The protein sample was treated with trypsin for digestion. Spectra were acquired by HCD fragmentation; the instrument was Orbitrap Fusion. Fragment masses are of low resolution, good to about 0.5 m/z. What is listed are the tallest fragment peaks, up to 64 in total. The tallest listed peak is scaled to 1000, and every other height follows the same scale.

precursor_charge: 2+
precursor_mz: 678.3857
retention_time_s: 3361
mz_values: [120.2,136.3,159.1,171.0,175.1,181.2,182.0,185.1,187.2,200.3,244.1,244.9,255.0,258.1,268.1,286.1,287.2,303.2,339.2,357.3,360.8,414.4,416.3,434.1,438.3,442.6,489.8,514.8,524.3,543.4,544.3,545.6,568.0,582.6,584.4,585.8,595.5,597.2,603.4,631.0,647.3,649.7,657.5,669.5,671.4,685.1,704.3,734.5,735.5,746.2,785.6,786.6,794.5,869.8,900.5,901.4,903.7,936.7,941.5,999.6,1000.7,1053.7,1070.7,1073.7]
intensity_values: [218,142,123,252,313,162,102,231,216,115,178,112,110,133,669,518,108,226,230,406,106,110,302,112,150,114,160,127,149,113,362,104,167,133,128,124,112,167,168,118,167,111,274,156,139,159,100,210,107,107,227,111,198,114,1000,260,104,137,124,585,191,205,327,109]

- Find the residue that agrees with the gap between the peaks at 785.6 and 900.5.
  Gap: 114.9 | Match: aspartate (D) | Residue mass: 115.0

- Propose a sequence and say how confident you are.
  VSVAVDQLQLQR
Conf.: very high, 99%

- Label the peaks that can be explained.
  y1 = 175.1 | b2 = 187.2 | b3-H2O = 268.1 | b3 = 286.1 | y2 = 303.2 | b4-H2O = 339.2 | b4 = 357.3 | y3 = 416.3 | b5-H2O = 438.3 | y4 = 544.3 | y5 = 657.5 | p-H2O²⁺ = 669.5 | a7 = 671.4 | y6 = 785.6 | y6 isotope = 786.6 | b8-H2O = 794.5 | y7 = 900.5 | y7 isotope = 901.4 | y8 = 999.6 | y8 isotope = 1000.7 | b10 = 1053.7 | y9 = 1070.7

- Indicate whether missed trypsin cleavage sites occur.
  Missed sites: 0.

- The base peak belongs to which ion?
  m/z 900.5: y7, the last 7 residues (DQLQLQR), charge 1+.

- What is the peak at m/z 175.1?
  The ion y1 accounts for m/z 175.1: the last residue (R), charge 1+.